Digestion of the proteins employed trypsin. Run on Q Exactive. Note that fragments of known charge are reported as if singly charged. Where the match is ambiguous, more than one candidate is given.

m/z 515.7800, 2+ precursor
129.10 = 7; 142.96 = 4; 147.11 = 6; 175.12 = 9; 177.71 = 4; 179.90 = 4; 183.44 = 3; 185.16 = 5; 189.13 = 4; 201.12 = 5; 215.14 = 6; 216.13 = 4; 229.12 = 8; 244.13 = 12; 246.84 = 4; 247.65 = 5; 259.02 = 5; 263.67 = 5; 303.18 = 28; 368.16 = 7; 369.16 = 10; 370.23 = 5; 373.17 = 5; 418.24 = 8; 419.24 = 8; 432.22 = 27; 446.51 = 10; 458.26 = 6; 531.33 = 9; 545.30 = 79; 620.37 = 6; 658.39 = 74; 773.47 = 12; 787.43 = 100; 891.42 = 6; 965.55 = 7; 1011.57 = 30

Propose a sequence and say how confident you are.
  SGVEIIEQR 99%

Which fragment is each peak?
y1 = 175.12; y2 = 303.18; y3 = 432.22; y4 = 545.30; y5 = 658.39; y6 = 787.43; b3 = 244.13; b4 = 373.17; a3 = 216.13; VE-CO internal = 201.12; VE internal = 229.12

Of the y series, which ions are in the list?
y1, y2, y3, y4, y5 and y6.